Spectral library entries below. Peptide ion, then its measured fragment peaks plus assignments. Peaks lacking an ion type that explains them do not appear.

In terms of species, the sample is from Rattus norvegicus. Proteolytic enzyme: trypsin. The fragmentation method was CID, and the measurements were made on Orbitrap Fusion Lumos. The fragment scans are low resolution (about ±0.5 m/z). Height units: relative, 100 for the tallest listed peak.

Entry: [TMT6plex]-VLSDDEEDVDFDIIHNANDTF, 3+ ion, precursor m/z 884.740
(918.18;13) b(14) 2+
(931.43;7) y(8)
(986.76;19) b(15) 2+
(1043.76;12) b(16) 2+
(1079.37;71) b(17) 2+
(1132.57;9) b(8)
(1136.05;25) b(18) 2+
(1193.85;100) b(19) 2+
(1231.64;7) b(9)
(1346.61;5) b(10)
Match confidence: 0.99

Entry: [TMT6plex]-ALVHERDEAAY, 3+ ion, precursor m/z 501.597
(182.13;8) y(1)
(253.08;3) y(2)
(325.75;2) b(4) 2+
(417.65;8) b(9) 3+
(441.32;21) b(10) 3+
(513.34;2) b(3)
(525.82;3) b(7) 2+
(590.45;5) b(8) 2+
(625.98;31) b(9) 2+
(661.54;100) b(10) 2+
(853.37;2) y(7)
Match confidence: 0.99

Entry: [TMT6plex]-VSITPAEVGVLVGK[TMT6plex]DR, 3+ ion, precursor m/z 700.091
(329.36;9) b(1)
(514.05;13) b(8) 2+
(542.50;21) b(9) 2+
(586.60;33) y(9) 2+
(630.38;22) b(4)
(687.39;12) y(4)-NH3
(694.30;32) p-H2O 3+
(735.04;23) y(12) 2+
(785.59;14) y(13) 2+
(803.47;13) y(5)
(885.77;41) y(15) 2+
(916.55;9) y(6)
(927.62;14) b(7)
(962.85;100) b(15) 2+
(1072.73;8) y(8)
(1083.68;8) b(9)
Match confidence: 0.99